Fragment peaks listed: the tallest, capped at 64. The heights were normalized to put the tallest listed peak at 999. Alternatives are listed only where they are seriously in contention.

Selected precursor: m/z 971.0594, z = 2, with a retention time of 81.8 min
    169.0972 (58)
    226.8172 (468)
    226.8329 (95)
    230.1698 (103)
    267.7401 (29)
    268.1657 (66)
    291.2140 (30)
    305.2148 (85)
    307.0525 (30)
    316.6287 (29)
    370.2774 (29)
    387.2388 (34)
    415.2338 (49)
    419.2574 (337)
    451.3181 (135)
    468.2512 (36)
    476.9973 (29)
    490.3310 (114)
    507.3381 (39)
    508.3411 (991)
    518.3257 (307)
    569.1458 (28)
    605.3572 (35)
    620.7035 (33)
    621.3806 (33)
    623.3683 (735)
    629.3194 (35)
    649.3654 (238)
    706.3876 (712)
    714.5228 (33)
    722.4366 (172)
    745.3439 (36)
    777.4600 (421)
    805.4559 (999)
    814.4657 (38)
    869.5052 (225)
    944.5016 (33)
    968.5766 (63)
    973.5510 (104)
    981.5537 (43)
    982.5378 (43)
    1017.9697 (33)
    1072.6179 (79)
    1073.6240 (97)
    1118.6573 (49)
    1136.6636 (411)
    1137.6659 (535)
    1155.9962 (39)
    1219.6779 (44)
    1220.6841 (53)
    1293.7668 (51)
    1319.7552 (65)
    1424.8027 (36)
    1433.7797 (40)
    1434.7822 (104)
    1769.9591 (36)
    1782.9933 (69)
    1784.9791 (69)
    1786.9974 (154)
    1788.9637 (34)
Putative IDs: {"[TMTpro]-NVMGVPAVFVN[Deamidated]GK[TMTpro]": "99%"}
Molecular formula: C76[13C]14H147N17[15N]4O23S | Calculated mass: 1940.1051 Da | Intensity explained: 78% | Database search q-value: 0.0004 | Measured neutral mass: 1940.104 Da | Order not fixed by the main ion series: P6-A7
Ions assigned:
451.3181,y1
508.3411,y2
623.3683,y3
722.4366,y4
869.5052,y5
968.5766,y6
1136.6636,y8
419.2574,b1
518.3257,b2
649.3654,b3
706.3876,b4
805.4559,b5
973.5510,b7
1072.6179,b8
1219.6779,b9
1433.7797,b11
605.3572,y3-H2O
490.3310,a2
777.4600,a5
169.0972,internal PA
268.1657,internal VPA
415.2338,internal PAVF
305.2148,whole tag
1073.6240,b8 isotope
1137.6659,y8 isotope
1220.6841,b9 isotope

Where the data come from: The proteins underwent trypsin digestion. The data come from Orbitrap Fusion Lumos.